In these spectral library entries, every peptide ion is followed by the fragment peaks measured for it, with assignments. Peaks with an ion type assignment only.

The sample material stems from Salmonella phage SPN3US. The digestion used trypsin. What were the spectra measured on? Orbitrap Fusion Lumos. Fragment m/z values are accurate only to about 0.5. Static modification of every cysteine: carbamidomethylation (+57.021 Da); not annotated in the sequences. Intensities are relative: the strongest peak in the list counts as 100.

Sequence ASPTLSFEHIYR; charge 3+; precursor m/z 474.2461
110.10 | 20 imm(H)
120.14 | 24 imm(F)
131.09 | 50 a2
159.11 | 38 b2
175.18 | 33 y1
338.18 | 30 y2
421.85 | 100 y10+++
432.91 | 19 y6++
451.25 | 35 y3
476.26 | 41 y7++
533.03 | 67 y8++
583.59 | 60 y9++
588.42 | 58 y4
589.31 | 24 y4 isotope
631.98 | 31 y10++
717.43 | 26 y5
864.37 | 20 y6
951.51 | 58 y7
1064.50 | 20 y8
Confidence in the match: secure